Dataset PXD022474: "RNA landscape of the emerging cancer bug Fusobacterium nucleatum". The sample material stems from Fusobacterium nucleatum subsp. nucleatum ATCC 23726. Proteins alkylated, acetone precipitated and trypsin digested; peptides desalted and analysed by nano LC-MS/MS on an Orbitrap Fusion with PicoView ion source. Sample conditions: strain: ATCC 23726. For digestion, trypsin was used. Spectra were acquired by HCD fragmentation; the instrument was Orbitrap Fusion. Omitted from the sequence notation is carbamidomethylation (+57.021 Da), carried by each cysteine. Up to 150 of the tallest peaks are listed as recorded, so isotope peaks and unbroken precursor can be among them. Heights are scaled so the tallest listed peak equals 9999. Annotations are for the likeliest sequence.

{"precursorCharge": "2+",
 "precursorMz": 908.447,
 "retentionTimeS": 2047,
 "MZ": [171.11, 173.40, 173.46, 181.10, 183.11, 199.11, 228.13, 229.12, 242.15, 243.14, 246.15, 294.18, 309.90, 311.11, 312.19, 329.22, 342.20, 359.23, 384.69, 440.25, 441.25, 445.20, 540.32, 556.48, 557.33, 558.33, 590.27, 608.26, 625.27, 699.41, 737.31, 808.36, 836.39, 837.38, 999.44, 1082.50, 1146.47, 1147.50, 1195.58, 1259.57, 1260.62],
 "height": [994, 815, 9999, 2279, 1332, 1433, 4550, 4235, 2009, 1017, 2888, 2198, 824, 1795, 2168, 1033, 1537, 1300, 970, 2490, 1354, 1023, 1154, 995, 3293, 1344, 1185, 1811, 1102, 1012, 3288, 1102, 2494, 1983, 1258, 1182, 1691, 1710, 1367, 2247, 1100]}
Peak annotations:
  246.15 y2+ +QV
  359.23 y3+ +L
  557.33 y5+ +PT
  445.20 b4+
  608.26 b5+ +Y
  737.31 b6+ +E
  836.39 b7+ +V
  999.44 b8+ +Y
  1146.47 b9+ +M(ox)
  1259.57 b10+ +L
  228.13 y2-H2O+
  229.12 y2-NH3+
  342.20 y3-NH3+
  590.27 b5-H2O+
  294.18 int. LPT-H2O
  312.19 int. LPT
  440.25 int. PTLQ
  837.38 b7+ M+1
Rank 1: DSNKYEVYM(ox)LPTLQV
Probability correct: 99%
Molecular formula: C81H126N18O27S | Share of listed intensity explained: 52% | Protein match: Major outer membrane protein (HMPREF0397_1003, D5RCR8) | Protein positions: 308-322 | Taxon: Fusobacterium nucleatum | Peptide ends: one end was not made by the enzyme | Residues whose order the peaks leave open: D1-K4, P11-T12, Q14-V15